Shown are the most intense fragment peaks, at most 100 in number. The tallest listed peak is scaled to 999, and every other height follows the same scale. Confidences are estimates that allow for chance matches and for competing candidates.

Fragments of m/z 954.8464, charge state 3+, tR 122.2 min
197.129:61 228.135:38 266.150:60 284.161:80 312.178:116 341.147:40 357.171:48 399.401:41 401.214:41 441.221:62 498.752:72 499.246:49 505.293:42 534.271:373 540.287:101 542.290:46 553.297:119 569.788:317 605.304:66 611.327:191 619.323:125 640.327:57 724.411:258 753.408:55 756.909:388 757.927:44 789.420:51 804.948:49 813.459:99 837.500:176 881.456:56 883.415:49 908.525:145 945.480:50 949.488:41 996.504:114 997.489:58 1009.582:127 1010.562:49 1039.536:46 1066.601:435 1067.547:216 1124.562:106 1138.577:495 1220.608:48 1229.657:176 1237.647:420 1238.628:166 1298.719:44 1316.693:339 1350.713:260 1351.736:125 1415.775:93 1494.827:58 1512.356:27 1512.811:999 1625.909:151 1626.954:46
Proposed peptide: IPENVSLQDAAVLPVSYGTAILAVEHR
Confidence: moderate
Lower-ranked matches: PIENVSLQDAAVLPVSYGTAILAVEHR (very weak)
These differ by one swap of neighbours.
Neutral mass: 2861.517 Da
Ions assigned (best match): 1512.811 (y14), 1138.577 (b11), 1066.601 (y10), 1237.647 (b12), 756.909 (y14 2+), 1316.693 (y12), 1350.713 (b13), 724.411 (y6), 1067.547 (b10), 611.327 (y5), 837.500 (y7), 1229.657 (y11), 1625.909 (y15), 908.525 (y8), 1009.582 (y9), 553.297 (b5), 312.178 (y2), 996.504 (b9), 540.287 (y4), 813.459 (y15 2+), 1415.775 (y13), 284.161 (internal PVS), 441.221 (y3), 197.129 (internal PV), 266.150 (internal PVS-H2O), 1494.827 (y14-H2O), 640.327 (b6), 881.456 (b8), 753.408 (b7), 804.948 (y15-NH3 2+), 1220.608 (b12-NH3), 1039.536 (a10), 505.293 (y9 2+), 341.147 (internal PEN)

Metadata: Sample species: Cricetulus griseus. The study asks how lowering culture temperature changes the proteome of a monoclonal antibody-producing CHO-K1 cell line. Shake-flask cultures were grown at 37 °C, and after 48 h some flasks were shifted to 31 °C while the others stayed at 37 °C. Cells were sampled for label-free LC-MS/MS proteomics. Recorded for this sample: strain: CHO-K1 (monoclonal antibody producing); material: cells; medium: SFM-II; treatment: 37 °C (no shift). Proteins were cut into peptides with trypsin. The fragmentation method was HCD, and the measurements were made on Orbitrap Eclipse.